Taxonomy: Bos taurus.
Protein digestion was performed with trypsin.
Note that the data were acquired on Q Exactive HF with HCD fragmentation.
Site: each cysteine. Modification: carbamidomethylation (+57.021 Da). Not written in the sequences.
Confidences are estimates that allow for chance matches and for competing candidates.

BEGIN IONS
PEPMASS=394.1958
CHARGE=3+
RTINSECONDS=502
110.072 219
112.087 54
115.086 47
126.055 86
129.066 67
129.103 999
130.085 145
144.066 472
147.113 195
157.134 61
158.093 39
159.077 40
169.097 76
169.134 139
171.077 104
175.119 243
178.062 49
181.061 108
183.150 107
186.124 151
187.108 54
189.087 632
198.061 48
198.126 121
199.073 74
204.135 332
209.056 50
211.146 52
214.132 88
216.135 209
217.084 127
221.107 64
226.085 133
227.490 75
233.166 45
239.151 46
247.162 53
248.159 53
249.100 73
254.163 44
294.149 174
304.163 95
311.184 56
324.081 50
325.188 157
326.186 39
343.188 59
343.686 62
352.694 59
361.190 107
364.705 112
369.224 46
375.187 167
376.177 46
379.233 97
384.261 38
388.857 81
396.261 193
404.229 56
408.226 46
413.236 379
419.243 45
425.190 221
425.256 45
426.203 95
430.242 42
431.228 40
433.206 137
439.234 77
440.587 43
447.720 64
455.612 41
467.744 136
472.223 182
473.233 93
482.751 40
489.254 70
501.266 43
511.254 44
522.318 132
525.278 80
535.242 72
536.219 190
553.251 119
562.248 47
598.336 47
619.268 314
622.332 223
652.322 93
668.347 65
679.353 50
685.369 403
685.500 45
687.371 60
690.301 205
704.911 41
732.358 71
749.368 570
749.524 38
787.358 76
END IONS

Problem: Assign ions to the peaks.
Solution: y1 at 147.113 | y2 at 294.149 | y3 at 425.190 | y4 at 553.251 | y5 at 652.322 | y6 at 749.368 | y6++ at 375.187 | y7++ at 439.234 | y8++ at 482.751 | b2 at 217.084 | y1-H2O at 129.103 | y1-NH3 at 130.085 | y3-CH4SO at 361.190 | y4-CH4SO at 489.254 | y4-H2O at 535.242 | y4-NH3 at 536.219 | y6-CH4SO at 685.369 | y6-CH4SO++ at 343.188 | b2-H2O at 199.073 | b5-H2O at 511.254 | a2 at 189.087 | int(PVQ) at 325.188

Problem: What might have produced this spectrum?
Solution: DTSKPVQMM[Oxidation]K
Confidence: good, 95%
Runners-up: none in contention

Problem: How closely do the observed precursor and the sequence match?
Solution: A theoretical m/z of 394.1949 puts the error at +2.4 ppm.